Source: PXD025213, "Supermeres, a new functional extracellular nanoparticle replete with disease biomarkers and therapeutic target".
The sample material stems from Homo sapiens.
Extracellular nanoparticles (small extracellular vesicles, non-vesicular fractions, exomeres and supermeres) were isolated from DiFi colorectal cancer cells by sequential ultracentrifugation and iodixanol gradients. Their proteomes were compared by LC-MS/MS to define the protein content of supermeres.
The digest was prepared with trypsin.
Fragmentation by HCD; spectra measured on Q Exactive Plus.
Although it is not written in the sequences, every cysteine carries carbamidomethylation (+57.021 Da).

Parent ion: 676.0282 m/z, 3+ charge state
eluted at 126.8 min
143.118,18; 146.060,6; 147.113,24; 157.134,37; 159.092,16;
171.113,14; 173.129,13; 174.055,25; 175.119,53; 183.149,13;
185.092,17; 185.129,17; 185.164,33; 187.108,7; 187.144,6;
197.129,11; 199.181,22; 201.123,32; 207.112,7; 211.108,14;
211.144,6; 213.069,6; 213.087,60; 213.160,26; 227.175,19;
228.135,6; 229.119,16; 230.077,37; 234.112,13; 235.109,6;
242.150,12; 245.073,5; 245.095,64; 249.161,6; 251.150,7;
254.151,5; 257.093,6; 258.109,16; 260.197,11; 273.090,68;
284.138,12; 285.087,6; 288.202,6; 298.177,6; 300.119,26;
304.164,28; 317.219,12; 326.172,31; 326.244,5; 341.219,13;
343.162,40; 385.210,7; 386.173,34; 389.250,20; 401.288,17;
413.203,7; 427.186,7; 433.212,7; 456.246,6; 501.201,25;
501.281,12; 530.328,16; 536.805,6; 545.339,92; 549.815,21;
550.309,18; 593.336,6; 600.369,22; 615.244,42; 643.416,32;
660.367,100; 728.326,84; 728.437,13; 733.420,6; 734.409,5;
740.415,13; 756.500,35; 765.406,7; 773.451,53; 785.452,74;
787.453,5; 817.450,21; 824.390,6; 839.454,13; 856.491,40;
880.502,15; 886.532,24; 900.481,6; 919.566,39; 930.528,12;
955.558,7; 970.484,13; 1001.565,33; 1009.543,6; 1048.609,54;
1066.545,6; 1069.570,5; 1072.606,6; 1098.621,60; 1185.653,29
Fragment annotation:
y1	175.119
a2	245.095
b2	273.090
LSP internal	298.177
SPD internal	300.119
PDL internal	326.172
NLL internal	341.219
IDN internal	343.162
IDGV internal	385.210
b3	386.173
y3	389.250
LSPD internal	413.203
IDNL internal	456.246
b4	501.201
y9++	501.281
y5	545.339
y10++	549.815
b5	615.244
y6	660.367
b6	728.326
y7	773.451
b7-NH3	824.390
y8	886.532
y9	1001.565
y10	1098.621
y11	1185.653
Candidates:
#1 (+26)-DMIDNLLSPDLIDGVLTR (0.85)
Modified residues: an acetaldehyde adduct on the N-terminus
Monoisotopic mass: 2025.0452 Da
Precursor error: +8.6 ppm
Cleavages seen: 14 of 17
Species: Homo sapiens
Precursor neutral mass: 2025.063 Da
Stretches of unproven order: D1-M2, G14-V15, L16-T17